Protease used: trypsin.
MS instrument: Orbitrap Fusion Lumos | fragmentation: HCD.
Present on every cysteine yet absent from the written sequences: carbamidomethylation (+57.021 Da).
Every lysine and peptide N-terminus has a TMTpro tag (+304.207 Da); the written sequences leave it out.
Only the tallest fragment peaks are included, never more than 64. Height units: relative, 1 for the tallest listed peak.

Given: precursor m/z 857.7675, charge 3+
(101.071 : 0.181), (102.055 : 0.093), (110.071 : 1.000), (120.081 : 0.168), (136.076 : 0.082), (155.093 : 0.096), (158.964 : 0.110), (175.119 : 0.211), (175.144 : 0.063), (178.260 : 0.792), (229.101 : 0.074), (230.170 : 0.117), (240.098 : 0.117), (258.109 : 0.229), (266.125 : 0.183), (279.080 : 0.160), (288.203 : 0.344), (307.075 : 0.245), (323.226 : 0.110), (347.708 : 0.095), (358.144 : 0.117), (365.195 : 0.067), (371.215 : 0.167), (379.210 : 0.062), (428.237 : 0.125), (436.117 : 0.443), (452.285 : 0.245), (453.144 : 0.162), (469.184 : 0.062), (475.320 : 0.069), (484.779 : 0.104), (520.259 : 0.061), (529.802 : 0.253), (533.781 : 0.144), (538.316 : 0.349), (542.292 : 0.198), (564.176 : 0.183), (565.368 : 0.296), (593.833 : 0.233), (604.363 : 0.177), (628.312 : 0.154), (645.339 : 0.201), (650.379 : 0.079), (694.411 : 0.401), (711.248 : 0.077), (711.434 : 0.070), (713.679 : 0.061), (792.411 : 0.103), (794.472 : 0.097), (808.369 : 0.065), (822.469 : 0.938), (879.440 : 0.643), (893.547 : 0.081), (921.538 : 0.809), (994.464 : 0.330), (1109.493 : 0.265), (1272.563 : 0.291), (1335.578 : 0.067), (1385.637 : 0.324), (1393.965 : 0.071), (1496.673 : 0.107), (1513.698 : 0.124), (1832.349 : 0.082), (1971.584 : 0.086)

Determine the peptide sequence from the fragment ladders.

The 3+ precursor at m/z 857.7675 corresponds to a neutral mass of 2570.281 Da.

y series read C-terminus first; origin at water plus a proton (19.018):
y1 175.119: +156.101 = R
y2 288.203: +113.084 = L/I
y 645.339: +357.136 = a gap, left open
y 792.411: +147.072 = F
y 879.440: +87.029 = S
y 994.464: +115.024 = D
y 1109.493: +115.029 = D
y 1272.563: +163.070 = Y
y 1385.637: +113.074 = L/I
y 1513.698: +128.061 = Q
From the last y ion up to MH+: 1057.59 = a gap, left open

b ladder (N-terminus first), start = proton (1.007):
b1 452.285: +451.278 = F with the terminal +304.21
b2 565.368: +113.083 = L/I
b3 694.411: +129.043 = E
b4 822.469: +128.058 = Q
b5 921.538: +99.069 = V

Given the precursor mass, the b ion at 921.538 and the y ion at 1513.698 break bonds that are 137.06 apart: H

These steps get as far as FLEQVHQLYDDSF[357.136]LR, leaving the gaps open. L = Leu or Ile.

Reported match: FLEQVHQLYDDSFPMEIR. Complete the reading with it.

The gap of 357.136 is PME, calculated 357.136.
Whole peptide: calculated 2570.280 Da, measured 2570.281.

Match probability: 99%
Interpreted peaks: 101.071 -> imm. Q, 102.055 -> imm. E, 110.071 -> imm. H, 120.081 -> imm. F, 136.076 -> imm. Y, 175.119 -> y1, 229.101 -> PM internal, 240.098 -> EQ-H2O internal, 258.109 -> EQ internal, 266.125 -> HQ internal, 288.203 -> y2, 358.144 -> PME internal, 365.195 -> QVH internal, 379.210 -> HQL internal, 452.285 -> b1, 529.802 -> b6(2+), 565.368 -> b2, 593.833 -> b7(2+), 628.312 -> y5-NH3, 645.339 -> y5, 650.379 -> b8(2+), 694.411 -> b3, 792.411 -> y6, 794.472 -> a4, 822.469 -> b4, 879.440 -> y7, 893.547 -> a5, 921.538 -> b5, 994.464 -> y8, 1109.493 -> y9, 1272.563 -> y10, 1385.637 -> y11, 1496.673 -> y12-NH3, 1513.698 -> y12